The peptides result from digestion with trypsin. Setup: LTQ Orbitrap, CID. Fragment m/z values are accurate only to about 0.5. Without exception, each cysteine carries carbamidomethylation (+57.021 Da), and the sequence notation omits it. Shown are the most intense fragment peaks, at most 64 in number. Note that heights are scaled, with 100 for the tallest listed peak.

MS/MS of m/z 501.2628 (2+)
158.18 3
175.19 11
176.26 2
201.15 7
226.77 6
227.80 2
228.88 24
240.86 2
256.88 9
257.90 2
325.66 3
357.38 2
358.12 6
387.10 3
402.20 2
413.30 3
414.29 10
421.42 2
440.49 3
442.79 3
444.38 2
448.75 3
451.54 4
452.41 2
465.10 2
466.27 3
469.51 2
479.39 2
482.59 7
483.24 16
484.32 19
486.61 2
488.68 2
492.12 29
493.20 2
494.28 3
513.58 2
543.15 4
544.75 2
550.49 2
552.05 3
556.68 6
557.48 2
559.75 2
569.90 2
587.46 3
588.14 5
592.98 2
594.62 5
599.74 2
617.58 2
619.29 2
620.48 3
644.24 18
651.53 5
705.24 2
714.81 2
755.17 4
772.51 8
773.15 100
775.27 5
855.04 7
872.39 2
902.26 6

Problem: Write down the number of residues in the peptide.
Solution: It contains 9 residues.

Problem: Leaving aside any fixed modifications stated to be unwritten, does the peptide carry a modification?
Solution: None to report.

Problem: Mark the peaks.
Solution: y4 (414.29); y5 +E (543.15); y6 +T (644.24); y7 +E (773.15); y7++ (387.10); y8 +E (902.26); b2 +VE (228.88); b3 +E (358.12); b5 +TE (588.14); y7-H2O (755.17); precursor-H2O++ (492.12)

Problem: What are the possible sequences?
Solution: VEETEPGIK [99%]

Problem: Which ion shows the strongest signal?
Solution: The identity of the m/z 773.15 peak is y7: the last 7 residues (ETEPGIK), charge 1+.

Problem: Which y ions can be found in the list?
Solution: y4, y5, y6, y7 and y8.